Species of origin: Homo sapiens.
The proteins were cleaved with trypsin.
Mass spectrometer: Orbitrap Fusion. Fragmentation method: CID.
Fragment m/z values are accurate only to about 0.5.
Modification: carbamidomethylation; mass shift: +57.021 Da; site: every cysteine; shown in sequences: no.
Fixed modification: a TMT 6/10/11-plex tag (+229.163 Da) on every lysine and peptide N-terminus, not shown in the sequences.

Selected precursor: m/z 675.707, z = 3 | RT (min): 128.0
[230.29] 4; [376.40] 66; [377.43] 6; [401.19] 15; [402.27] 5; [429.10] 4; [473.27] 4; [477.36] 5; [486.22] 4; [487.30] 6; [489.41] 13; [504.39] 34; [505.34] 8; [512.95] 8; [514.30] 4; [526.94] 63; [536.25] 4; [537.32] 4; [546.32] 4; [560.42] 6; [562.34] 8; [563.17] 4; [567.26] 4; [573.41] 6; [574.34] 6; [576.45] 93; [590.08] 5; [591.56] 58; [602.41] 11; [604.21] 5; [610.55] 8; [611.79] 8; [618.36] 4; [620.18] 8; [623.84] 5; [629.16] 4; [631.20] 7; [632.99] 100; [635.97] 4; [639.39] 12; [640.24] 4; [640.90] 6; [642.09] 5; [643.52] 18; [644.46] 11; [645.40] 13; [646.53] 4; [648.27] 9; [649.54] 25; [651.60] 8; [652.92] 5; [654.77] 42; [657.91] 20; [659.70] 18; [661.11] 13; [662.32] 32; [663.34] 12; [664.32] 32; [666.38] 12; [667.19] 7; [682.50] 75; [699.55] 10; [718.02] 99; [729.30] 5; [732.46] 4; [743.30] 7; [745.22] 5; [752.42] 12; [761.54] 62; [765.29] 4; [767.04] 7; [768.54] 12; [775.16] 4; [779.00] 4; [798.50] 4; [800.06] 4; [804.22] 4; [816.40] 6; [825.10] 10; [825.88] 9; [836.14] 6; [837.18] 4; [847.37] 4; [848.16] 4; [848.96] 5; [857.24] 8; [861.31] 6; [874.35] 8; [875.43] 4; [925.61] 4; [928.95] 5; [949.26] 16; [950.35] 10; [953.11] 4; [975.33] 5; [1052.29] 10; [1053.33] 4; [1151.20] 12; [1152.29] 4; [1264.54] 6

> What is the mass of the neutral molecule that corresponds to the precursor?
Computed: 2024.099 Da. Method: (m/z − 1.00728) × 3.

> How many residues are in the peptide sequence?
The peptide has 14 residues.

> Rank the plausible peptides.
1. FDM(+15.99)AENVVIVASQK (0.99)

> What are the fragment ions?
632.99 b9 2+
718.02 b11 2+
576.45 b8 2+
682.50 b10 2+
376.40 y1
526.94 b7 2+
761.54 y5
591.56 y3
504.39 y2
662.32 y4
649.54 y10-H2O 2+
645.40 y4-NH3
663.34 y4 isotope
752.42 b12-H2O 2+
639.39 b3
825.10 y13 2+
505.34 y2 isotope
573.41 y3-H2O
640.24 b3 isotope
646.53 y4-NH3 isotope

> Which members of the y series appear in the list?
y1, y2, y3, y4, y5 and y13.